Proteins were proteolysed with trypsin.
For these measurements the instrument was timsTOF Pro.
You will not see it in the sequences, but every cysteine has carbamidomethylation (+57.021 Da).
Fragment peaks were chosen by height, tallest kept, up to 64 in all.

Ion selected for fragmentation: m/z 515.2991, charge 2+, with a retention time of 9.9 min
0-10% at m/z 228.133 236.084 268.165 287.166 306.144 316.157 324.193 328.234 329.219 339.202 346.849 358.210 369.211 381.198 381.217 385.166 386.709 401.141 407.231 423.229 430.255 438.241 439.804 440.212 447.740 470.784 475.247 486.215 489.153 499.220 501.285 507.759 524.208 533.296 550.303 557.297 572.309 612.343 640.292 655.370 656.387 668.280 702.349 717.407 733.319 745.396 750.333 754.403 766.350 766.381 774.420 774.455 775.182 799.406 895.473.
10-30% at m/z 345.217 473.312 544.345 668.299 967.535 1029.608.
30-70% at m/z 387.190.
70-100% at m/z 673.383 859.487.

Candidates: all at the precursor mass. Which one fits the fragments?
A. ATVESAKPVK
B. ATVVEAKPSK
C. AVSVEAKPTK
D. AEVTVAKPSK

Choice C (AVSVEAKPTK). Matched b and y fragment ions: 0 for A, 0 for B, 7 for C and 0 for D.

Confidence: firm
Matched peaks: 339.20: b4-18; 345.22: y3; 387.19: int. SVEA; 430.26: y8^2; 470.78: y9-18^2; 473.31: y4; 544.35: y5; 557.30: b6; 655.37: y6-18; 673.38: y6; 859.49: y8; 1029.61: precursor